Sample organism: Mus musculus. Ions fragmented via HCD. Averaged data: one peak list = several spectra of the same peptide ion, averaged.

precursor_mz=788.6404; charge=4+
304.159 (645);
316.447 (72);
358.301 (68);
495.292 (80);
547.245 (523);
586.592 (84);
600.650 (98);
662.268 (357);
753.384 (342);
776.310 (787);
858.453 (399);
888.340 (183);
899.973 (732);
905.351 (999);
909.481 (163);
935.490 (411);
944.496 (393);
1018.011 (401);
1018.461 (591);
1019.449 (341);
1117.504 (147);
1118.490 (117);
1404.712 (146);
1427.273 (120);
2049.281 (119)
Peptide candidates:
- TILQM[+15.9949]SLDHHIVTPLTAM[+15.9949]VIENDAGDER - probable
Formula: C133H219N37O47S2; Share of listed intensity explained: 77%; Cleavages seen: 10 of 27; Protein match: Inter-alpha-trypsin inhibitor heavy chain H2 (Itih2, Q61703)
Fragment annotation: y2 at 304.159; y5 at 547.245; y6 at 662.268; b13++ at 753.384; y7 at 776.310; b15++ at 858.453; b16-H2O++ at 899.973; y8 at 905.351; b17-H2O++ at 935.490; b17++ at 944.496; b18++ at 1018.011; y10 at 1117.504; y10 isotope at 1118.490; b12 at 1404.712